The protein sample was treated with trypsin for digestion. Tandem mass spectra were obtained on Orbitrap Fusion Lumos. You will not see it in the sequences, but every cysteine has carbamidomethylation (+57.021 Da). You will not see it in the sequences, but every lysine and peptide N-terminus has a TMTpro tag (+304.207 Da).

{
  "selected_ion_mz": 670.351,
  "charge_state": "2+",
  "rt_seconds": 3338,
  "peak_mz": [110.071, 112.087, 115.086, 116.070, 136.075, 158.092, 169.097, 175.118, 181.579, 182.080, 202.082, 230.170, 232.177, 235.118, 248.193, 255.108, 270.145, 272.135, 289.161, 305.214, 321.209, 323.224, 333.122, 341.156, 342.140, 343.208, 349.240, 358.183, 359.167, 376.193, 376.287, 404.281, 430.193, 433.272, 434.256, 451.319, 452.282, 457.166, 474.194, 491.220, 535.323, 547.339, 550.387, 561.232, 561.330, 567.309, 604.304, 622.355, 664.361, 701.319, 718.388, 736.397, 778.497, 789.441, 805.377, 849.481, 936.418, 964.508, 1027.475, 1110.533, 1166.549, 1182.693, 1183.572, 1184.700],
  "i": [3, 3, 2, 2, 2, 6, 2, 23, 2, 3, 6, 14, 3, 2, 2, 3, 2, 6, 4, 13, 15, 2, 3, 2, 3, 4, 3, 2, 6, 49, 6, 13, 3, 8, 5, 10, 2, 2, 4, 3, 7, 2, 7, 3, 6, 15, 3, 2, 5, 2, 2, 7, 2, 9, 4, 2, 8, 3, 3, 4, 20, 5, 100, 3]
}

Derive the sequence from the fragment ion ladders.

The precursor has m/z 670.351 and charge 2+, which gives a neutral mass of 1338.687 Da.

y-ion series, C-terminus onward, starting at 19.018 (water plus a proton):
y1 175.118: +156.100 = R
y2 289.161: +114.043 = N
y3 376.193: +87.032 = S
y4 491.220: +115.027 = D
y5 604.304: +113.084 = L/I
y7 805.377: +201.073 = tentatively N + S, order unknown
y8 936.418: +131.041 = M
Last y ion to MH+: 403.28 = V with the terminal +304.21

b series, read from the N-terminus, starting from a proton (1.007):
b1 404.281: +403.274 = V with the terminal +304.21
b2 535.323: +131.042 = M
b3 622.355: +87.032 = S
b4 736.397: +114.042 = N
b5 849.481: +113.084 = L/I
b6 964.508: +115.027 = D
Last b ion to whole peptide (MH+, less water): 357.18 = a gap (residues unknown)

It matches VMSNLDSNR, which is 1338.689 Da by calculation. The ladders do not distinguish L from I.

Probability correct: 99%
Annotation:
immonium R-NH3 112.087
y1-NH3 158.092
y1 175.118
y2-NH3 272.135
y2 289.161
tag ion 305.214
int MSN 333.122
y3-H2O 358.183
y3-NH3 359.167
y3 376.193
a1 376.287
b1 404.281
int SNLD 430.193
y4-NH3 474.194
y4 491.220
b2 535.323
y5 604.304
b3 622.355
y6-NH3 701.319
b4-H2O 718.388
b4 736.397
y7 805.377
b5 849.481
y8 936.418
b6 964.508